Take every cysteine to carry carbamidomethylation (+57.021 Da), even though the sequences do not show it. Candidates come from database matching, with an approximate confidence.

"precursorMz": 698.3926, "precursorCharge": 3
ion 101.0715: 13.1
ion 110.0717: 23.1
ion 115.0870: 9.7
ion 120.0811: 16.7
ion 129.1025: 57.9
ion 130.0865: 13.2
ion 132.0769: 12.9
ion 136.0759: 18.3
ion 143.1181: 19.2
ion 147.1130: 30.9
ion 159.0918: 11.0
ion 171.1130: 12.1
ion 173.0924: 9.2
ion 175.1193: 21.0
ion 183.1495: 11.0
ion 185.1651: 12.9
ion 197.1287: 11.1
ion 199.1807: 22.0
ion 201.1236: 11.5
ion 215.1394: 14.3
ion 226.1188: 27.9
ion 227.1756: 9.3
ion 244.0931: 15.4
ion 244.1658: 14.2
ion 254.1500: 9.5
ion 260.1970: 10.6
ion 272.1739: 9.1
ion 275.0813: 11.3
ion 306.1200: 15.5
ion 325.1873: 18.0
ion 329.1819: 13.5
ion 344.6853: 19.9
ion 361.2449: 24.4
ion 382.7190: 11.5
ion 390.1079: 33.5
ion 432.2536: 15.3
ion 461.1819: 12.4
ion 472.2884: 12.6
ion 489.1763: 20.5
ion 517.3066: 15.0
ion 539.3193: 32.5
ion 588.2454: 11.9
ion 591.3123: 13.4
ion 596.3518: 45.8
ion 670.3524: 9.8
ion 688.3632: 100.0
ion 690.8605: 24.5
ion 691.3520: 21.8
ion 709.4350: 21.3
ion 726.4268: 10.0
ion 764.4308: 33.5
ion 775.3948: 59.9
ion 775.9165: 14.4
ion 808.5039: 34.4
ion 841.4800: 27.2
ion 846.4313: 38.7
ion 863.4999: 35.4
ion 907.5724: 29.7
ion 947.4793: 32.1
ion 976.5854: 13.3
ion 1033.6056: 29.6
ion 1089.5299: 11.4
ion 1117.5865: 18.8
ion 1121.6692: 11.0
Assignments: 101.0715 [Imm-Q], 129.1025 [y1-H2O], 130.0865 [y1-NH3], 147.1130 [y1], 325.1873 [int(PQV)], 329.1819 [b3], 344.6853 [y8²⁺], 382.7190 [b7²⁺], 432.2536 [b8²⁺], 517.3066 [b10²⁺], 539.3193 [b5], 591.3123 [y7], 670.3524 [y8-H2O], 688.3632 [y8], 764.4308 [b7], 775.3948 [y9], 846.4313 [y10], 863.4999 [b8], 947.4793 [y11], 976.5854 [b9], 1033.6056 [b10], 1117.5865 [y13]
Candidate: KAEPLPQVLGLTASPGTGGATK (0.99)
Mods: none; Mass error: +1.5 ppm; Intensity explained: 46%; Cleavages seen: 12 of 21; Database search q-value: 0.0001; Protein match: ATP-dependent RNA helicase DHX58 (Dhx58, Q99J87)

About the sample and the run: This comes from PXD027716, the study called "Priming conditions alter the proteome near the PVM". In terms of species, the sample is from Mus musculus. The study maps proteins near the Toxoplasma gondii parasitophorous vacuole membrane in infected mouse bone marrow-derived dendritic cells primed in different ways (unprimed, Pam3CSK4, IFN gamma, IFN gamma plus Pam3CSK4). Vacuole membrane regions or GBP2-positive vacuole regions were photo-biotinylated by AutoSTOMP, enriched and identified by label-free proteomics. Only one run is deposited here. Sample details: strain: T. gondii ME49 expressing GFP and luciferase; material: bone marrow-derived dendritic cells; treatment: Toxoplasma gondii infection; time: 2 h post-infection. Proteins were subjected to digestion with trypsin. MS/MS on Q Exactive HF, fragmentation by HCD.